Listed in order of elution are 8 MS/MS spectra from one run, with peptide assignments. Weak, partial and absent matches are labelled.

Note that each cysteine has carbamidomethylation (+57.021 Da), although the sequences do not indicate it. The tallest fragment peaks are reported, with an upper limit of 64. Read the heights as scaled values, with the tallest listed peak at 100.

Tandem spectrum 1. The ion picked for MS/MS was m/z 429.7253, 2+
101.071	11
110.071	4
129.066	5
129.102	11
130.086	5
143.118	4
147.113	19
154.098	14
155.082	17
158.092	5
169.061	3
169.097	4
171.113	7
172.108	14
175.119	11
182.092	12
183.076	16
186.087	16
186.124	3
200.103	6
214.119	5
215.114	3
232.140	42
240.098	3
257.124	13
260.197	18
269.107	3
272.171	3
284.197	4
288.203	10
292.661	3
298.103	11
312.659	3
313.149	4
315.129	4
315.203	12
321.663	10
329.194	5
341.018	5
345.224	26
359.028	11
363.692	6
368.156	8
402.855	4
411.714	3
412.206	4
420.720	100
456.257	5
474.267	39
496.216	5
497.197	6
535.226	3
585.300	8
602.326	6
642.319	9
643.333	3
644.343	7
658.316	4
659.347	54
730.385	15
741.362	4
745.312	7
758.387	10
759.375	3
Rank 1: QAGQEIGR (high)
Precursor mass error: +0.6 ppm
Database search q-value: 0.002
Protein: DNA-directed RNA polymerase subunit alpha (rpoA, A0A2A2UIN2)
Position in protein: 154-161
Peak annotations: precursor-H2O^2+ 420.720, y6 659.347, y2 232.140, y4 474.267, y3 345.224, GQ internal 186.087, b2-NH3 183.076, y7 730.385, a2 172.108, b3 257.124, b2-H2O 182.092, y1 175.119, a1 101.071, y6-NH3^2+ 321.663, y6-NH3 642.319, b4-NH3 368.156, y5-NH3 585.300, IG internal 171.113, b5-NH3 497.197, b2 200.103, y5 602.326, y4-H2O 456.257, y1-NH3 158.092, b5-H2O 496.216, AG internal 129.066, GQE internal 315.129, IG-CO internal 143.118, y5-H2O^2+ 292.661, y2-NH3 215.114, b3-NH3 240.098

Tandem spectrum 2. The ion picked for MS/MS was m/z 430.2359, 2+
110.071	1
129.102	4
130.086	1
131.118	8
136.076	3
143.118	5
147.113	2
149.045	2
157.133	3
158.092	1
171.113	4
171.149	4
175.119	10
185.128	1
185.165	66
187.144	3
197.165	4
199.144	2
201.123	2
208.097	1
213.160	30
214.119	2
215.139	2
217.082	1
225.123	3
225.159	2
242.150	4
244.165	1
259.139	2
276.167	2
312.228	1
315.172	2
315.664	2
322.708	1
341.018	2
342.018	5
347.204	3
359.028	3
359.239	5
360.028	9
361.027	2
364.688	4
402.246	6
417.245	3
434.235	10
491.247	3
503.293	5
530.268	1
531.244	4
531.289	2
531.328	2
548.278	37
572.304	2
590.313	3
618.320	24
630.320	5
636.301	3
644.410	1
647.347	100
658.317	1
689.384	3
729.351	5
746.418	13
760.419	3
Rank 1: QLSGGELR (low); else ALGSEVQR (very low); else AVAGSDALR (very low)
Peak annotations (top candidate): y6 618.320, y1 175.119, b2 242.150, b2-NH3 225.123, y3 417.245, y5 531.289, y1-NH3 158.092

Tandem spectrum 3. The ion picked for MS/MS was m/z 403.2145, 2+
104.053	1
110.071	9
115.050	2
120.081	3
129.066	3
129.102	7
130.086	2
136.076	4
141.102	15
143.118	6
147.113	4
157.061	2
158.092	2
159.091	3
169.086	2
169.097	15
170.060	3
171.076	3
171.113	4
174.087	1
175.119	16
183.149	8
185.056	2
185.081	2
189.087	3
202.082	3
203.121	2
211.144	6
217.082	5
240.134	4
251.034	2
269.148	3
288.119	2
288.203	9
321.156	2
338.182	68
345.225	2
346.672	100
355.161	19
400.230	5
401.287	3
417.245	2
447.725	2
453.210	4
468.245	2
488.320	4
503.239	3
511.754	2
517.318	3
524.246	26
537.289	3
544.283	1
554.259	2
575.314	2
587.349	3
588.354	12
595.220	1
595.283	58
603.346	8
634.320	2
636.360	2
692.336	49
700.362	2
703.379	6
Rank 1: IPAADYR (high)
Precursor mass error: +1.8 ppm
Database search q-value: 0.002
Peak annotations: y6^2+ 346.672, y2 338.182, y5 595.283, y6 692.336, y4 524.246, PAAD internal 355.161, y1 175.119, PA internal 169.097, PA-CO internal 141.102, a2 183.149, b2 211.144, PAA internal 240.134, y3 453.210, imm. Y 136.076, y1-NH3 158.092, y2-NH3 321.156, b5 468.245

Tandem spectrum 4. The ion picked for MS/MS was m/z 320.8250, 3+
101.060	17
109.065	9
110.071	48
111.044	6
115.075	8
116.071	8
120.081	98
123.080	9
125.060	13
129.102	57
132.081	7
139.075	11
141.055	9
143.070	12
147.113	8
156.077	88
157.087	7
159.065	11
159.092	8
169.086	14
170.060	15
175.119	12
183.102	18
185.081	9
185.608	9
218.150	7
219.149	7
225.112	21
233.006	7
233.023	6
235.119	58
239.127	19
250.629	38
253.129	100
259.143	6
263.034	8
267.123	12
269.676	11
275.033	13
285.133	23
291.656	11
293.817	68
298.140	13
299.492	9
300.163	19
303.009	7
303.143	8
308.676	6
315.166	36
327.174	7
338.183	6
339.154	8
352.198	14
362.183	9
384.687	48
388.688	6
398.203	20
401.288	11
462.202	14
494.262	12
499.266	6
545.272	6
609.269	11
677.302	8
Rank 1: not identified

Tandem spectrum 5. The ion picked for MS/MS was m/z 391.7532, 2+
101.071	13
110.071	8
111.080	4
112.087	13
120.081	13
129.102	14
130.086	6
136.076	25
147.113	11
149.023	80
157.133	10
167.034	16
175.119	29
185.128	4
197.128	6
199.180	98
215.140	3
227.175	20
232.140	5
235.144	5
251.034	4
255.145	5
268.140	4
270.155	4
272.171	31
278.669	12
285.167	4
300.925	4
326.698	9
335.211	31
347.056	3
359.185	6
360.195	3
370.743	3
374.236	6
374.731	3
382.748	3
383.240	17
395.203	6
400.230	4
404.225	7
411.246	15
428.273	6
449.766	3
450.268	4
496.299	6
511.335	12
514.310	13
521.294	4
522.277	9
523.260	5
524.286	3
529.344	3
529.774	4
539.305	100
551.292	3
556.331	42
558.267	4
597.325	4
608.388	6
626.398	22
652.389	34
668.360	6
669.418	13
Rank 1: LLAGRPR (low)
Peak annotations: y5-NH3 539.305, a2 199.180, y5 556.331, y6-NH3 652.389, y2 272.171, y6^2+ 335.211, y1 175.119, b2 227.175, precursor-NH3^2+ 383.240, y3-NH3 411.246, imm. R-NH3 112.087, y6 669.418, y5^2+ 278.669, b5 511.335, LA-CO internal 157.133, y6-NH3^2+ 326.698, b6 608.388, y3 428.273, y2-NH3 255.145, y5-NH3^2+ 270.155, LA internal 185.128, AGR internal 285.167, precursor-H2O^2+ 382.748

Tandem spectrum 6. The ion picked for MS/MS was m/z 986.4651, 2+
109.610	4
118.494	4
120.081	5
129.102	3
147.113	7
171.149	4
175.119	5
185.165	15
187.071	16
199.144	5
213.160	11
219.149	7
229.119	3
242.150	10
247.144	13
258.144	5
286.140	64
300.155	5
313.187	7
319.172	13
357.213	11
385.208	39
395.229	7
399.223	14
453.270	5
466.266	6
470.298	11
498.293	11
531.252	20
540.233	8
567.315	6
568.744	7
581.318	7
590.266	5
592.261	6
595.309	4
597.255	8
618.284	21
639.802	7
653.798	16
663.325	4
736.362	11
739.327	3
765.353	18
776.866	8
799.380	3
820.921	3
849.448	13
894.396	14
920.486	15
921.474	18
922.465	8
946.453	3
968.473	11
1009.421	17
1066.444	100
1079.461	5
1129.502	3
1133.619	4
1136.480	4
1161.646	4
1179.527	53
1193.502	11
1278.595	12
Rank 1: unidentified

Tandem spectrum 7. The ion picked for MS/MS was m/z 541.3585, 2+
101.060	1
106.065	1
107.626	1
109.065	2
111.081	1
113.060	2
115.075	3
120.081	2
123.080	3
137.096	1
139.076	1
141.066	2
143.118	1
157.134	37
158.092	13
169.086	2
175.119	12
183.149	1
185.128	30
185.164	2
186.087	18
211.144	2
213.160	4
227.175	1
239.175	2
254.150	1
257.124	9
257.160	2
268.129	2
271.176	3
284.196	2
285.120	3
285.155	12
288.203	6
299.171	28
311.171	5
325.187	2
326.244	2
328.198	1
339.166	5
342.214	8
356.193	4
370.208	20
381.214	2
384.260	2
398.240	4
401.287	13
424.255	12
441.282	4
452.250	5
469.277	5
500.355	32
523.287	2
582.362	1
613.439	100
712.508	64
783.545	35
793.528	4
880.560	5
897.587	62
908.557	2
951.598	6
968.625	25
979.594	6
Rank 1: no peptide assigned

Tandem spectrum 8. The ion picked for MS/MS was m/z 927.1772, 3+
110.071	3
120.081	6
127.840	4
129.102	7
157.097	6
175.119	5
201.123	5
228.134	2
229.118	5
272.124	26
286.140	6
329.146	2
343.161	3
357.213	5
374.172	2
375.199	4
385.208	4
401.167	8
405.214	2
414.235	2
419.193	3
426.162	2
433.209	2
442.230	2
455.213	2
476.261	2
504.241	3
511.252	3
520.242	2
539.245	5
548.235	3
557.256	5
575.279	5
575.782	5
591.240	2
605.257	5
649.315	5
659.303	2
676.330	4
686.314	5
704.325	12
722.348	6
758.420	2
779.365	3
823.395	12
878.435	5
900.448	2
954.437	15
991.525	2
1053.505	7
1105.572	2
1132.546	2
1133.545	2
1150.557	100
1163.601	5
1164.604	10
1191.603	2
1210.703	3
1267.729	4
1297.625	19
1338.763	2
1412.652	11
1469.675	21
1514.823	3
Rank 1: none found

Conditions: Digestion was done with trypsin. The mass spectrometer used was Orbitrap Exploris 480, with HCD as the fragmentation method.